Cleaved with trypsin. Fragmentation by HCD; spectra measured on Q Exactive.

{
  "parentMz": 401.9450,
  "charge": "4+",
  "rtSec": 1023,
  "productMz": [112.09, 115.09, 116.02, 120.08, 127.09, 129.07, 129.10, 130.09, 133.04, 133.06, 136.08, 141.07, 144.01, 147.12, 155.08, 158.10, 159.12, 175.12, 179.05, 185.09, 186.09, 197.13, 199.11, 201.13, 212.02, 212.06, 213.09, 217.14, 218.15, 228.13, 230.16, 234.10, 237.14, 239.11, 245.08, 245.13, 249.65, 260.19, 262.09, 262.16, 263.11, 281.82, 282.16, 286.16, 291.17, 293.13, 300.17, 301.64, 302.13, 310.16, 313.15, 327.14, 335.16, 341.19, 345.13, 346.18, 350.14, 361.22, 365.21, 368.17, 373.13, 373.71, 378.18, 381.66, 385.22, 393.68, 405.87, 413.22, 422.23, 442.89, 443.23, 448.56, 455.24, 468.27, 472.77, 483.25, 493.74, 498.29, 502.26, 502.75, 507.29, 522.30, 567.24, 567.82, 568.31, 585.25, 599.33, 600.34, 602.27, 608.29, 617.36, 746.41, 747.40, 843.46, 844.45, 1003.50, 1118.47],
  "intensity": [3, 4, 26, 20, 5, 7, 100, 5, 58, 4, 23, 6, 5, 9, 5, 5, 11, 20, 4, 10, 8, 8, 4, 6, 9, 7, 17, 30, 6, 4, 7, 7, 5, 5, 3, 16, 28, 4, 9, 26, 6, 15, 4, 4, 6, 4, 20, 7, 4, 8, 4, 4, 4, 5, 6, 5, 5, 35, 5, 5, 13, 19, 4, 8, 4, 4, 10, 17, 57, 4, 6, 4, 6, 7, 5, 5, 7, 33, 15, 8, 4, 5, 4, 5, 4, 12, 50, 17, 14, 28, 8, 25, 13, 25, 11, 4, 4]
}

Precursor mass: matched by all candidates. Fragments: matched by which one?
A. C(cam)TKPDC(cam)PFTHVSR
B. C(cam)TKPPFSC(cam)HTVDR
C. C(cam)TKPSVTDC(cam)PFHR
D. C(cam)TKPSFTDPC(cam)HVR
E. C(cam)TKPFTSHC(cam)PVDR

The answer is A. A count of matched b and y ions gives 17 for A, 4 for B, 4 for C, 4 for D and 4 for E.

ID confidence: confident
Marked peaks: {"175.12": "y1", "262.16": "y2", "361.22": "y3", "498.29": "y4", "249.65": "y4++", "599.33": "y5", "300.17": "y5++", "746.41": "y6", "373.71": "y6++", "843.46": "y7", "422.23": "y7++", "281.82": "y7+++", "1003.50": "y8", "502.26": "y8++", "335.16": "y8+++", "608.29": "y10++", "405.87": "y10+++", "448.56": "y11+++", "262.09": "b2", "602.27": "b5", "301.64": "b5++", "381.66": "b6++", "158.10": "y1-NH3", "245.13": "y2-NH3", "291.17": "y5-H2O++", "413.22": "y7-H2O++", "493.74": "y8-NH3++", "585.25": "b5-NH3", "293.13": "b5-NH3++", "133.04": "a1", "234.10": "a2", "213.09": "int. PD", "341.19": "int. KPD", "112.09": "imm(R-NH3)", "120.08": "imm(F)"}